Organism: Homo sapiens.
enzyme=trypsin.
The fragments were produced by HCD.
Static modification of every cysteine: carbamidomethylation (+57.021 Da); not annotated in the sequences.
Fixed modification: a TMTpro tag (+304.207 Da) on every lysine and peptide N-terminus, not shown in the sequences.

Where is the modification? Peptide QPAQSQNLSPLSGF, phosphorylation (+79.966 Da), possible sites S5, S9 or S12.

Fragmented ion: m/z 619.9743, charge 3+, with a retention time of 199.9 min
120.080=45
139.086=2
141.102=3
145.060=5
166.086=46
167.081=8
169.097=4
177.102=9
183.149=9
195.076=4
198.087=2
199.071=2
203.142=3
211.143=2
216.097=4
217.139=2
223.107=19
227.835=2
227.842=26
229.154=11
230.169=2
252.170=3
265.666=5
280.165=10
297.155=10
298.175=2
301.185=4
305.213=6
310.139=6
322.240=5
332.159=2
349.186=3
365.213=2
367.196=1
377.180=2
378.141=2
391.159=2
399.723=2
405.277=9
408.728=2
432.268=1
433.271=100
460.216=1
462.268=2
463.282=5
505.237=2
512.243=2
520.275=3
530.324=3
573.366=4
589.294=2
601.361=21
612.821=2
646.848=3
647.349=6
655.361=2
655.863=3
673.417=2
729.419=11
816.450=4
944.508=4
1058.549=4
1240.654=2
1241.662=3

S9 bears the modification, and the peptide is QPAQSQNLS[Phospho]PLSGF. Looking at y3 at 310.139 and y5 at 520.275, the match is with S9, not with S12. b5 at 816.450, b6 at 944.508 and b7 at 1058.549 can be matched with the modification on S9, but not with it on S5.

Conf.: 0.99
Matched peaks: 120.080 (F immonium), 141.102 (int(PA-CO)), 145.060 (int(SG)), 166.086 (y1), 169.097 (int(PA)), 183.149 (int(PL-CO)), 198.087 (int(QS-H2O)), 211.143 (int(PL)), 216.097 (int(QS)), 223.107 (y2), 280.165 (int(PLS-H2O)), 297.155 (int(PAQ)), 298.175 (int(PLS)), 305.213 (tag ion), 310.139 (y3), 378.141 (int(LS[Phospho]P)), 405.277 (a1), 433.271 (b1), 512.243 (int(PAQSQ)), 520.275 (y5), 530.324 (b2), 573.366 (a3), 589.294 (y6-H3PO4), 601.361 (b3), 729.419 (b4), 816.450 (b5), 944.508 (b6), 1058.549 (b7), 1240.654 (b9-H3PO4), 1241.662 (b9-H3PO4 13C)